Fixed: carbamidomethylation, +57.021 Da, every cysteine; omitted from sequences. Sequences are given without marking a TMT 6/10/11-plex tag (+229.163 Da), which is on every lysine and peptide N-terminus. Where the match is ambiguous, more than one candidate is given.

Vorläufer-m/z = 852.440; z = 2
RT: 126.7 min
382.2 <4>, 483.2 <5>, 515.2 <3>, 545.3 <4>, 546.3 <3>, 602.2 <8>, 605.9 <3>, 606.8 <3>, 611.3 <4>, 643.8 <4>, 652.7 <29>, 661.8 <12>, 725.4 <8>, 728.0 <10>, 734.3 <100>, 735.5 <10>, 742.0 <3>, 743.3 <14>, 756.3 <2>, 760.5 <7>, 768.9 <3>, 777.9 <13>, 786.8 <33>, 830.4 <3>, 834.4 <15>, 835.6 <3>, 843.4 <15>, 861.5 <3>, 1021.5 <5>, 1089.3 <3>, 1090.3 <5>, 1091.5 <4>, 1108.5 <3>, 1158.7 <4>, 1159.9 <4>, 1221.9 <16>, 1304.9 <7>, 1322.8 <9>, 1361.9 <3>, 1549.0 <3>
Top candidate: ATLSGTTCSLTYSL [confident]
Theoretical neutral mass: 1702.8650 Da | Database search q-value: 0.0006 | Protein match: Tenascin (PAPYR_951, A0ABQ8UT77) | Protein positions: 2717-2730 | Protein's organism: Paratrimastix pyriformis | Measured neutral mass: 1702.865 Da | Cleavage: one end was not made by the enzyme | Order not shown by the fragments: A1-L3, G5-T6, Y12-L14
Peak labels: y3 at 382.2; y4 at 483.2; b3 at 515.2; b4 at 602.2; b6 at 760.5; b7 at 861.5; b8 at 1021.5; b9 at 1108.5; b10 at 1221.9; b11-H2O at 1304.9; b11 at 1322.8

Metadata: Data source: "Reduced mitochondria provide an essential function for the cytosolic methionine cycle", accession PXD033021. Sample: Paratrimastix pyriformis. Sample conditions: material: cells; tmt channels: differential centrifugation subcellular fractions (LOPIT). Protease: trypsin. Acquisition: CID on Orbitrap Fusion. Fragments were measured at unit resolution, so match them within 0.5 m/z.